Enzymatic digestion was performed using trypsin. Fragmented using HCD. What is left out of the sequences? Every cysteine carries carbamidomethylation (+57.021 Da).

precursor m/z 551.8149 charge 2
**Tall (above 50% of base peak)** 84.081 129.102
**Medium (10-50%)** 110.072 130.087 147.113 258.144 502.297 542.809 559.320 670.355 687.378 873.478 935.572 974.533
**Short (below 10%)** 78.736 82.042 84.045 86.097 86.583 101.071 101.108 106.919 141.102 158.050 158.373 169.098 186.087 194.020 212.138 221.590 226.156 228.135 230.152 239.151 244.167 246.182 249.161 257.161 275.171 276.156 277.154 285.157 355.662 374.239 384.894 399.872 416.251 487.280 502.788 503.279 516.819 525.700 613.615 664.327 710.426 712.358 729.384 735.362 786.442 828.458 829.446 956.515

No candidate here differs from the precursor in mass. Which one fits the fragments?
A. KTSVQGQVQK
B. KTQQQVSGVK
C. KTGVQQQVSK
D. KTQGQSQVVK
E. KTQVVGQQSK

A, that is, KTSVQGQVQK.

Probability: 99%
Fragment assignments: 84.045 Q-NH3 immonium, 84.081 K-NH3 immonium, 101.071 Q immonium, 101.108 a1, 129.102 y1-H2O, 130.087 y1-NH3, 147.113 y1, 212.138 b2-H2O, 230.152 b2, 257.161 y2-H2O, 258.144 y2-NH3, 275.171 y2, 285.157 int(VQG), 374.239 y3, 416.251 b4, 502.297 y4, 542.809 prec-H2O^2, 559.320 y5, 670.355 y6-NH3, 687.378 y6, 712.358 b7-NH3, 729.384 b7, 786.442 y7, 828.458 b8, 873.478 y8, 956.515 b9, 974.533 y9